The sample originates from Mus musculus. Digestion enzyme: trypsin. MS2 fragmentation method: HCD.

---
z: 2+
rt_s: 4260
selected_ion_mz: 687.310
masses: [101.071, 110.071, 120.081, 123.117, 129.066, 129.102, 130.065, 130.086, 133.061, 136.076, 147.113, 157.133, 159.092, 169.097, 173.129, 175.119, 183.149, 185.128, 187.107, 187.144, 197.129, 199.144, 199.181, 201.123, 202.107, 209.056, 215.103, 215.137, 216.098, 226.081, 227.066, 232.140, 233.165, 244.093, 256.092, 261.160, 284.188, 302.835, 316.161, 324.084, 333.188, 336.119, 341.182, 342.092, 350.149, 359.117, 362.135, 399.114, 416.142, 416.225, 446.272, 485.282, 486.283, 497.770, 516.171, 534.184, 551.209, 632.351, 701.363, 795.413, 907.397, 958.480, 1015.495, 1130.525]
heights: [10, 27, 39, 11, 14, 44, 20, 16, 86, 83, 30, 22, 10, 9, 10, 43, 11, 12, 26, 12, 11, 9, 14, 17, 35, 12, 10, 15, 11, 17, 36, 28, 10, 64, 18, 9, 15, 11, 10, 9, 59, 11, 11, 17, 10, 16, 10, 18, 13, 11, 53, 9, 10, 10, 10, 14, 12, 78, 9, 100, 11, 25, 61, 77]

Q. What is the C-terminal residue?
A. R (arginine).

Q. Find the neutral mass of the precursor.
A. 1372.605 Da, where the mass equals 2 times (m/z − 1.00728).

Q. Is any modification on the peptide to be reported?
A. No, there is none to report.

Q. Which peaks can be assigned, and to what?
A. y1 (175.119) | y2 (232.140) | y3 (333.188) | y4 (446.272) | y5 (632.351) | y6 (795.413) | y7 (958.480) | y8 (1015.495) | y9 (1130.525) | b2 (244.093) | b3 (359.117) | b4 (416.142) | y3-NH3 (316.161) | b2-H2O (226.081) | b2-NH3 (227.066) | b3-NH3 (342.092) | b4-NH3 (399.114) | a2 (216.098) | int. IT-CO (187.144) | int. IT-H2O (197.129) | int. IT (215.137) | int. DGY (336.119) | int. YW (350.149) | Imm-Q (101.071) | Imm-Y (136.076) | Imm-W (159.092)

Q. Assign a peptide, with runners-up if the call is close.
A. DQDGYYWITGR
Chance of being right: 0.99
Other candidates: none

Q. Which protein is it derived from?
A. Acetyl-coenzyme A synthetase, cytoplasmic (Acss2, Q9QXG4), residues 557 to 567 (other genes whose proteins hold it: 1).

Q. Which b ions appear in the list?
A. b2, b3 and b4.

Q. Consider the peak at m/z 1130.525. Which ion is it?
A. Ion: y9. m/z: 1130.525. Corresponds to the last 9 residues (DGYYWITGR), charge 1+.